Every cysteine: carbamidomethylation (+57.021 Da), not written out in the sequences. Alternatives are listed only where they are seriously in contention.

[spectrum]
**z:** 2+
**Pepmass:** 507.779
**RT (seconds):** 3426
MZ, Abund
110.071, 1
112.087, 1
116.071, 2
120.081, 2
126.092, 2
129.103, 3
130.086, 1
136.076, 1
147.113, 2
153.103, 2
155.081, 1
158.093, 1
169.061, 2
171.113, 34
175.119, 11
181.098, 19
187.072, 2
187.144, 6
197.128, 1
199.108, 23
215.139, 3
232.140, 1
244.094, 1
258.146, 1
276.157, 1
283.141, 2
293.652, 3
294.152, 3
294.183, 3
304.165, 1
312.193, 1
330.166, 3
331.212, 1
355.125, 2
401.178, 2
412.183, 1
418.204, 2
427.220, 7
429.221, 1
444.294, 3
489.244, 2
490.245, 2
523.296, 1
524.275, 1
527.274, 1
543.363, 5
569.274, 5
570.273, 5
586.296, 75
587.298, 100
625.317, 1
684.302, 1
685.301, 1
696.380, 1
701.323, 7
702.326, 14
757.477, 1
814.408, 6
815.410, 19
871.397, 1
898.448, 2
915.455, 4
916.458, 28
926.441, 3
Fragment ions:
ion	m/z
y1	175.12
y2	232.14
y3	331.21
y4	444.29
y5	543.36
b2	187.07
y1-NH3	158.09
b2-H2O	169.06
b4-H2O	355.13
R-NH3 immonium	112.09
What it could be:
1. EGADVVIVGR, 90%
PTMs: none
Calculated monoisotopic mass: 1013.5506 Da
Explained intensity: 7%
Bond coverage: 6 of 9
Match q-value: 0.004
Measured neutral mass: 1013.543 Da
Order taken from the database: E1-G2, A3-V5

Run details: The sample was taken from Bombyx mori. Sample details: material: whole animal; time: pupa, day 3 post-pupation; stage: pupa. Digest: trypsin. Fragmentation by HCD; spectra measured on Orbitrap Exploris 480.